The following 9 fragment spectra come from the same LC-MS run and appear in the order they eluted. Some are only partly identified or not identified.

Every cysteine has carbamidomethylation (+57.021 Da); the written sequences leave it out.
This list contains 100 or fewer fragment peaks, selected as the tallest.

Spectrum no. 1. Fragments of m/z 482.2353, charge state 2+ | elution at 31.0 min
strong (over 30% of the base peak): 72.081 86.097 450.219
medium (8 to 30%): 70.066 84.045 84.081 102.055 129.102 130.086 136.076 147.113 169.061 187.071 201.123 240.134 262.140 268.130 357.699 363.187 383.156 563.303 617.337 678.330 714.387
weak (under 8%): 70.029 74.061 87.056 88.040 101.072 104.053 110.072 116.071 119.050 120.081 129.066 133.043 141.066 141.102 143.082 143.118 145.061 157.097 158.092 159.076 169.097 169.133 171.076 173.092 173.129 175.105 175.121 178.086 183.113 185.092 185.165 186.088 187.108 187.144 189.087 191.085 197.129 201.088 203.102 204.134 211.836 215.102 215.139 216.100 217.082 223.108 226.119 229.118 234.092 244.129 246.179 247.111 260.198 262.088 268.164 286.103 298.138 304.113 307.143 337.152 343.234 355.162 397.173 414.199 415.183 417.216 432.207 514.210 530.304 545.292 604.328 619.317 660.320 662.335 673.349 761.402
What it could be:
1) EGVDLSTDK, probability 0.99
Labelled peaks: 72.081: imm V | 74.061: imm T | 84.045: imm E-H2O | 84.081: imm K-NH3 | 86.097: imm L/I | 88.040: imm D | 102.055: a1 | 129.102: y1-H2O | 130.086: y1-NH3 | 147.113: y1 | 157.097: int(GV) | 159.076: a2 | 169.061: b2-H2O | 171.076: int(ST-H2O) | 173.129: int(LS-CO) | 183.113: int(LS-H2O) | 187.071: b2 | 187.108: int(VD-CO) | 189.087: int(ST) | 201.123: int(LS) | 215.102: int(VD) | 217.082: int(TD) | 229.118: int(DL) | 244.129: y2-H2O | 262.140: y2 | 268.130: b3-H2O | 286.103: int(STD-H2O) | 304.113: int(STD) | 363.187: y3 | 383.156: b4-H2O | 432.207: y4-H2O | 450.219: y4 | 545.292: y5-H2O | 563.303: y5 | 660.320: y6-H2O | 678.330: y6

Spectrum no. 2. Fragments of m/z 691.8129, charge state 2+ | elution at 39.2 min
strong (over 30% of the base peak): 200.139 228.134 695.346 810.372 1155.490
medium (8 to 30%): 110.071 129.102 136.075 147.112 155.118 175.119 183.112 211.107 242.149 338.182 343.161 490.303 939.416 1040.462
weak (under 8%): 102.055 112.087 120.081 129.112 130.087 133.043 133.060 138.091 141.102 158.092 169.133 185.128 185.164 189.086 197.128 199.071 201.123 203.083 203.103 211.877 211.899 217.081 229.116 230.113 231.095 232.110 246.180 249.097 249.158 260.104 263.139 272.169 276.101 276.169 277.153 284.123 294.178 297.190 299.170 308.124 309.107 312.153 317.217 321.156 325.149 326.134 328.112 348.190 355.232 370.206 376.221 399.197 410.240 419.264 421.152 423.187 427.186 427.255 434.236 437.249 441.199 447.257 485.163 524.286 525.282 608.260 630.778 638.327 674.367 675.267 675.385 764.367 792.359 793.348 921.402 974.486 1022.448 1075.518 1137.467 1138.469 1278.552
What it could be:
1) NLDTEN[+0.9840]GNSVYR, probability 0.99
Labelled peaks: 102.055: imm E | 112.087: imm R-NH3 | 129.112: imm R | 136.075: imm Y | 158.092: y1-NH3 | 175.119: y1 | 189.086: int(DT-CO) | 199.071: int(DT-H2O) | 200.139: a2 | 201.123: int(LD-CO) | 211.107: b2-NH3 | 217.081: int(DT) | 228.134: b2 | 229.116: int(LD) | 263.139: int(VY) | 321.156: y2-NH3 | 325.149: b3-H2O | 326.134: b3-NH3 | 338.182: y2 | 343.161: b3 | 427.186: b4-NH3 | 437.249: y3 | 524.286: y4 | 638.327: y5 | 695.346: y6 | 792.359: y7-H2O | 793.348: y7-NH3 | 810.372: y7 | 921.402: y8-H2O | 939.416: y8 | 1022.448: y9-H2O | 1040.462: y9 | 1138.469: y10-NH3 | 1155.490: y10

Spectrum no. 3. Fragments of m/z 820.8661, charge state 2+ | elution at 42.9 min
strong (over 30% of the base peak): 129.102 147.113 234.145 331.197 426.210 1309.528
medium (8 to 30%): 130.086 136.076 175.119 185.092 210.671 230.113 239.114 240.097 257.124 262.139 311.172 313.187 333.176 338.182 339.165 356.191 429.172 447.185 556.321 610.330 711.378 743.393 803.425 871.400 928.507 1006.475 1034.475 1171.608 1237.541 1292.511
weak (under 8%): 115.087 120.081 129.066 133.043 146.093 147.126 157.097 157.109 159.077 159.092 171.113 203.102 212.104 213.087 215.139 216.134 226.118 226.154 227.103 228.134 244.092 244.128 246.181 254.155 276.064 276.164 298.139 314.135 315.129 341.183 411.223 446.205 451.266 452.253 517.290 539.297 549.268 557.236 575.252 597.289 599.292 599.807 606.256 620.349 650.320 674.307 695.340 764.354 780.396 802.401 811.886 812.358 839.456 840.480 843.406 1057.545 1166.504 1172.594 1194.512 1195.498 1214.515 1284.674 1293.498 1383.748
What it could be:
1) RPGDIATCYCDPSK isolated at M+1, probability 0.99
Labelled peaks: 129.102: y1-H2O | 130.086: y1-NH3 | 133.043: imm C(cam) | 136.076: imm Y | 147.113: y1 | 157.097: int(PS-CO) | 185.092: int(PS) | 213.087: int(DP) | 216.134: y2-H2O | 234.145: y2 | 276.064: int(CD) | 313.187: y3-H2O | 331.197: y3 | 356.191: b7 2+ | 426.210: b4 | 446.205: int(IATC) | 539.297: b5 | 606.256: y5 | 610.330: b6 | 711.378: b7 | 871.400: b8 | 1006.475: a9 | 1034.475: b9 | 1166.504: a10 | 1194.512: b10 | 1214.515: y10 | 1292.511: b11-NH3 | 1309.528: b11

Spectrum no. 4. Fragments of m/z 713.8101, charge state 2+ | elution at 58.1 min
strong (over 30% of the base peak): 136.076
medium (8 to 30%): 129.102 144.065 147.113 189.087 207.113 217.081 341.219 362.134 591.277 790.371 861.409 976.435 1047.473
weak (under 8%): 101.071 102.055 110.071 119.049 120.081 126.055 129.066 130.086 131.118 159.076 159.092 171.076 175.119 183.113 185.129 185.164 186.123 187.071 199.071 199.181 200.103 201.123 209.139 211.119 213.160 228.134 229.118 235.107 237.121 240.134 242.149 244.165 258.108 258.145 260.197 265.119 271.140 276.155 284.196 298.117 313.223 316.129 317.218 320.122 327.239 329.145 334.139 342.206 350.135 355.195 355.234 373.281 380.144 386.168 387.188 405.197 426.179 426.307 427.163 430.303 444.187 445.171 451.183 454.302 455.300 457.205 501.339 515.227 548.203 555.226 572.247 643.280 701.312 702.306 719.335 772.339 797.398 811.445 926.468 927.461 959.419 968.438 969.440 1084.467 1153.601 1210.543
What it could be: no confident match

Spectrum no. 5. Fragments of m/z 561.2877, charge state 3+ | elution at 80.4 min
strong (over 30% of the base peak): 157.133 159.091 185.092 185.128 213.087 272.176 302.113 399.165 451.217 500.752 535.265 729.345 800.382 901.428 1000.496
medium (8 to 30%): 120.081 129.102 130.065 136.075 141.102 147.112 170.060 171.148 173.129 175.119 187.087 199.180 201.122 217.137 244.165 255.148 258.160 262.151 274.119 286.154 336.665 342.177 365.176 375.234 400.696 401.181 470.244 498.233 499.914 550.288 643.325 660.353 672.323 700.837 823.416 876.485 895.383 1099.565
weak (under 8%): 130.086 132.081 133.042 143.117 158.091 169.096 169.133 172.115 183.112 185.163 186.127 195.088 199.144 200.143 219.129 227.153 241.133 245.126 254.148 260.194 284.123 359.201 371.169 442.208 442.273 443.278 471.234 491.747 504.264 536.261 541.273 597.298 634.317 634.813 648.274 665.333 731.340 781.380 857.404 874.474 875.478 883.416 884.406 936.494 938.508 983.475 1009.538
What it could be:
1) IAPDWVVTAGHCISR, probability 0.99
Labelled peaks: 133.042: imm C(cam) | 141.102: int(AP-CO) | 157.133: a2 | 158.091: y1-NH3 | 159.091: imm W | 169.096: int(AP) | 171.148: int(VV-CO) | 173.129: int(VT-CO) | 175.119: y1 | 183.112: int(VT-H2O) | 185.092: int(PD-CO) | 185.128: b2 | 195.088: int(GH) | 199.144: int(VV) | 201.122: int(VT) | 213.087: int(PD) | 245.126: y2-NH3 | 258.160: int(WV-CO) | 262.151: y2 | 274.119: int(DW-CO) | 284.123: int(APD) | 286.154: int(WV) | 302.113: int(DW) | 336.665: y5 2+ | 365.176: y6 2+ | 375.234: y3 | 399.165: int(PDW) | 400.696: y7 2+ | 401.181: int(DWV) | 442.208: y8-H2O 2+ | 451.217: y8 2+ | 491.747: y9-H2O 2+ | 498.233: int(PDWV) | 499.914: y13 3+ | 500.752: y9 2+ | 535.265: y4 | 550.288: y10 2+ | 597.298: int(PDWVV) | 634.317: y11-H2O 2+ | 634.813: y11-NH3 2+ | 643.325: y11 2+ | 672.323: y5 | 700.837: y12 2+ | 729.345: y6 | 800.382: y7 | 883.416: y8-H2O | 884.406: y8-NH3 | 901.428: y8 | 983.475: y9-NH3 | 1000.496: y9 | 1099.565: y10

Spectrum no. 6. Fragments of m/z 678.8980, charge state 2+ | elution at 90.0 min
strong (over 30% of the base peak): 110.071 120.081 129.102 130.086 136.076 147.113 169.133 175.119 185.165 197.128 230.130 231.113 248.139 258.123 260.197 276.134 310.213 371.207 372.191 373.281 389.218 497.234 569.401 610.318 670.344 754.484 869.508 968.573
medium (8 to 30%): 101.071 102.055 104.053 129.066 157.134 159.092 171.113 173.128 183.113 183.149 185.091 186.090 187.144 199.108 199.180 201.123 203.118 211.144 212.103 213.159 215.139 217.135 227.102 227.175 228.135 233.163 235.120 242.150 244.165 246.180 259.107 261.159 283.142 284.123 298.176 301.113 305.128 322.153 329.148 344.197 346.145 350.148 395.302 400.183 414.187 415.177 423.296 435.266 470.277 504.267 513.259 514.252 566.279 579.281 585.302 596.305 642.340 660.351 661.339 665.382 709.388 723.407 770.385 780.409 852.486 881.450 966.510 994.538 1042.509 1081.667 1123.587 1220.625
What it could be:
1) QFLVN[+0.9840]GQPVLLK, probability 0.95
Labelled peaks: 101.071: a1 | 120.081: imm F | 129.102: y1-H2O | 130.086: y1-NH3 | 147.113: y1 | 169.133: int(PV-CO) | 185.165: int(LV-CO) | 197.128: int(PV) | 199.180: int(LL-CO) | 213.159: int(LV) | 227.175: int(LL) | 233.163: int(FL-CO) | 248.139: a2 | 258.123: b2-H2O | 259.107: b2-NH3 | 260.197: y2 | 261.159: int(FL) | 276.134: b2 | 283.142: int(GQP) | 301.113: int(N[+0.9840]GQ) | 310.213: int(PVL) | 371.207: b3-H2O | 372.191: b3-NH3 | 373.281: y3 | 389.218: b3 | 400.183: int(VN[+0.9840]GQ) | 423.296: int(PVLL) | 470.277: b4-H2O | 569.401: y5 | 585.302: b5-H2O | 754.484: y7 | 770.385: b7-H2O | 852.486: y8-NH3 | 869.508: y8 | 966.510: b9-H2O | 968.573: y9 | 1081.667: y10

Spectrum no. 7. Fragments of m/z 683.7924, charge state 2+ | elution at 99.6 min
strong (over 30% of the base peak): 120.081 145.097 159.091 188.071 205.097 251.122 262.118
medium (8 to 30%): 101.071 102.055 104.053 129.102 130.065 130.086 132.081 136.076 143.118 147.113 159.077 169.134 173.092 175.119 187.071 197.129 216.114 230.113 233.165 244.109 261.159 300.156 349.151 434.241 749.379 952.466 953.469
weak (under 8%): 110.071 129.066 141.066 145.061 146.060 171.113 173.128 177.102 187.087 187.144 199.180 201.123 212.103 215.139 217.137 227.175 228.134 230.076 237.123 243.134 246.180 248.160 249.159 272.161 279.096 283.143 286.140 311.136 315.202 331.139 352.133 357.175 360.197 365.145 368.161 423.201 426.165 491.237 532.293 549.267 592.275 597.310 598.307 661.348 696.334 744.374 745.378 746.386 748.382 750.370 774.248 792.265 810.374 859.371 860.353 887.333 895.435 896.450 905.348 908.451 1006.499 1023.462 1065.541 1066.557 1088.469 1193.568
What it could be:
1) MFGGDYFDWTK, probability 0.85
Labelled peaks: 104.053: imm M | 120.081: imm F | 129.102: y1-H2O | 130.086: y1-NH3 | 136.076: imm Y | 147.113: y1 | 159.091: imm W | 230.076: int(GGD) | 248.160: y2 | 251.122: a2 | 262.118: int(FGG) | 426.165: int(DYF) | 434.241: y3 | 549.267: y4 | 696.334: y5 | 1088.469: y9

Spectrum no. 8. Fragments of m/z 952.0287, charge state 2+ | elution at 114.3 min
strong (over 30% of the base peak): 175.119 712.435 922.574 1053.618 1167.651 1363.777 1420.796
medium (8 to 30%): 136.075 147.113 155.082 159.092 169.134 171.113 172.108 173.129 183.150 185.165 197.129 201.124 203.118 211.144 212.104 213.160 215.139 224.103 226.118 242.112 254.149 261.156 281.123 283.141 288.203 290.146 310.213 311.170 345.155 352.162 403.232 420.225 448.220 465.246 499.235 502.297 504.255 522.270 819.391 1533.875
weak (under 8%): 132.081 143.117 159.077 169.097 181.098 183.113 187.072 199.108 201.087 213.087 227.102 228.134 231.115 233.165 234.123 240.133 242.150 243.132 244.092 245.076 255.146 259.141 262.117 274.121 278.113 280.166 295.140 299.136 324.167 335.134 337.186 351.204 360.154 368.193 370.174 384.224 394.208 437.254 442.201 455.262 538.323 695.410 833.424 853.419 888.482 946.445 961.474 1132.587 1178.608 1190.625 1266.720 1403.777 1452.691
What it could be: unidentified

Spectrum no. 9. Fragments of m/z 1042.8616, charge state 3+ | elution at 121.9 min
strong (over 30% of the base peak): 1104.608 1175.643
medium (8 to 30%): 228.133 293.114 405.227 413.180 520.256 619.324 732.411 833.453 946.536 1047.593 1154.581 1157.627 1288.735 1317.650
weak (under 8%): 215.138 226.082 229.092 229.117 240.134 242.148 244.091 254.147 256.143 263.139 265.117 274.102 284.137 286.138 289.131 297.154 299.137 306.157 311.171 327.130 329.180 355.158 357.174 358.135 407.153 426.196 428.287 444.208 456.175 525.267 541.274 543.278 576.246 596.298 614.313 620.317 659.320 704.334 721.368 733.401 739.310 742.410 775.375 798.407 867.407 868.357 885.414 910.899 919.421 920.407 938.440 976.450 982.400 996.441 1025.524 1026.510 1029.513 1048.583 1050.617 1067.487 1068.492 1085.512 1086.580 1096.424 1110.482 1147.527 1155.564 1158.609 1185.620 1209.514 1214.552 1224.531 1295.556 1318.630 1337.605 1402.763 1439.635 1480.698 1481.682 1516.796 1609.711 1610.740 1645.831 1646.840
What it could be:
1) AVGESVAKPWEYYENNIAGTLTLVDVMR isolated at M+1, probability 0.99
Labelled peaks: 215.138: int(TL) | 226.082: int(EN-H2O) | 228.133: b3 | 229.092: int(NN) | 242.148: int(IAG) | 244.091: int(EN) | 256.143: int(PW-CO) | 265.117: int(EY-CO) | 274.102: int(GES) | 284.137: int(PW) | 286.138: int(VGE) | 289.131: y2-NH3 | 293.114: int(EY) | 306.157: y2 | 329.180: a4 | 357.174: b4 | 358.135: int(ENN) | 405.227: y3 | 407.153: int(YEN) | 413.180: int(PWE) | 426.196: b5-H2O | 444.208: b5 | 456.175: int(EYY) | 520.256: y4 | 525.267: b6-H2O | 541.274: int(KPWE) | 543.278: b6 | 576.246: int(PWEY) | 596.298: b7-H2O | 614.313: b7 | 619.324: y5 | 659.320: b12 2+ | 732.411: y6 | 739.310: int(PWEYY) | 742.410: b8 | 833.453: y7 | 910.899: b16-NH3 2+ | 919.421: b16 2+ | 946.536: y8 | 1025.524: b10 | 1047.593: y9 | 1086.580: y10-H2O | 1104.608: y10 | 1154.581: b11 | 1157.627: y11-H2O | 1158.609: y11-NH3 | 1175.643: y11 | 1288.735: y12 | 1317.650: b12 | 1402.763: y13 | 1480.698: b13 | 1516.796: y14 | 1645.831: y15 | 1646.840: y15 isotope

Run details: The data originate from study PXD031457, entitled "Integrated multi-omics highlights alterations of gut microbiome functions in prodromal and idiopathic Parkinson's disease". Multi-omics study (metagenomics, metatranscriptomics, metabolomics and metaproteomics) of fecal microbiomes from people with Parkinson's disease, people with idiopathic REM sleep behaviour disorder (a prodrome of Parkinson's disease) and healthy controls. These runs are label-free metaproteomics of stool samples, aimed at functional differences of the gut microbiome between the groups. Recorded for this sample: organism: human gut metagenome; material: feces. The proteins had been digested by trypsin. Instrument for these spectra: Q Exactive HF.